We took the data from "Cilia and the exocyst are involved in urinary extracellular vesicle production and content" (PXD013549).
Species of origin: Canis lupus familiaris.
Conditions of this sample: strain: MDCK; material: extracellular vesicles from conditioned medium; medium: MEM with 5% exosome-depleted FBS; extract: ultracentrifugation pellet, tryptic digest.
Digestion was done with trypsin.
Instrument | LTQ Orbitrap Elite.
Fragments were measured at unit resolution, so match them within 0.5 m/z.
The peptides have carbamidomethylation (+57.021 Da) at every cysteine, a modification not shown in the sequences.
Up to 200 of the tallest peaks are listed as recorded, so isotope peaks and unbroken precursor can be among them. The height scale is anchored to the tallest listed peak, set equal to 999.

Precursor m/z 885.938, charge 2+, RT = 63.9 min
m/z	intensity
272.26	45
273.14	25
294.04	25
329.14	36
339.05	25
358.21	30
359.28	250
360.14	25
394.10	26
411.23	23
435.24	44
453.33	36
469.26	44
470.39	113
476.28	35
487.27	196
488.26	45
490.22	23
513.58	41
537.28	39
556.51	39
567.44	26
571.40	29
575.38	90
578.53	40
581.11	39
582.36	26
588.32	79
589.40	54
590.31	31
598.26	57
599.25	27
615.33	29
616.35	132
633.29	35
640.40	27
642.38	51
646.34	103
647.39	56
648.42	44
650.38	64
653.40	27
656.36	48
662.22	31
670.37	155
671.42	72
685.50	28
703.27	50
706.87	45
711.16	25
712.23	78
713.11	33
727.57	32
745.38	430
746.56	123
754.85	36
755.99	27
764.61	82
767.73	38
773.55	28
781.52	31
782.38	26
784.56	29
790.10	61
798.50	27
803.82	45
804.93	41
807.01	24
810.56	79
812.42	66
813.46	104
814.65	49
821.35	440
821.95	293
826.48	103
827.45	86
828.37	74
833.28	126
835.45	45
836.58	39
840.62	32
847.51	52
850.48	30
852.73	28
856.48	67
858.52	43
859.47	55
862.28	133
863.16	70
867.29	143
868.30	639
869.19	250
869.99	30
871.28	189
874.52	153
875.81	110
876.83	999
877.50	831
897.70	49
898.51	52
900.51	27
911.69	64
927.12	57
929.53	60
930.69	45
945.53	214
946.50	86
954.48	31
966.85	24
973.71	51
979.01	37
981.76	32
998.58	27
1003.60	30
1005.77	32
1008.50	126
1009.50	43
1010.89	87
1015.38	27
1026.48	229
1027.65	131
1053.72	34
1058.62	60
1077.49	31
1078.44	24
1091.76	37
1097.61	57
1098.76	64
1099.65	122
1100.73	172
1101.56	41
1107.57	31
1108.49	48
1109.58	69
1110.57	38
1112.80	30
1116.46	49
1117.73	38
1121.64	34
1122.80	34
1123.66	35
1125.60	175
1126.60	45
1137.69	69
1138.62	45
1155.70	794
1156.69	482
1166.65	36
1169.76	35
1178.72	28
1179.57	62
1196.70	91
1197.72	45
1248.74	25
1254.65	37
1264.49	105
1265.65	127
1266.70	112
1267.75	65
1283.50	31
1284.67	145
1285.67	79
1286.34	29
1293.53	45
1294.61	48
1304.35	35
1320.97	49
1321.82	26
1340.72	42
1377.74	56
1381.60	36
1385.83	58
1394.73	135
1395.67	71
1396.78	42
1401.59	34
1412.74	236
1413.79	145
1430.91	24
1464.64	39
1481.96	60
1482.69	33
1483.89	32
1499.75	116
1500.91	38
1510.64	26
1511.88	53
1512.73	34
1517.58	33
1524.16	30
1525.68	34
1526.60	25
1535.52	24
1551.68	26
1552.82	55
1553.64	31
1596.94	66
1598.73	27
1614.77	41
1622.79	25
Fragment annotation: y2 +PR 272.26; y3 +S 359.28; y5 +SE 575.38; y6 +A 646.34; y7 +V 745.38; y8 +E 874.52; y9 +A 945.53; y10 +L 1058.62; y11 +P 1155.70; y12 +E 1284.67; y14++ +SR 764.61; y15++ +N 821.35; b4 487.27; b5 +E 616.35; b7 +PL 826.48; b9 +AE 1026.48; b10 +V 1125.60; b11 +A 1196.70; b13 +SE 1412.74; b14 +S 1499.75; y8-H2O 856.48; y11-H2O 1137.69; b4-H2O 469.26; b9-H2O 1008.50; b10-H2O 1107.57; b12-H2O 1265.65; b13-H2O 1394.73; b14-NH3 1482.69; a5 588.32; a7 798.50; y4-H2O or b4-NH3 470.39; parent-H2O++ 876.83; y3 isotope 360.14; y6 isotope 647.39; y7 isotope 746.56; y9 isotope 946.50; b9 isotope 1027.65; b10 isotope 1126.60; y11 isotope 1156.69; b11 isotope 1197.72; y12 isotope 1285.67; b13 isotope 1413.79; b14-NH3 isotope 1483.89; b14 isotope 1500.91
Best hit: ENSREPLAEVASESPR
Estimated confidence: secure, 99%
Modifications: none
Chemical formula: C72H119N23O29
Theoretical neutral mass: 1769.8544 Da
Intensity explained: 44%
Cleavages seen: 12 of 15
Order taken from the database: S3-R4, S12-E13, P15-R16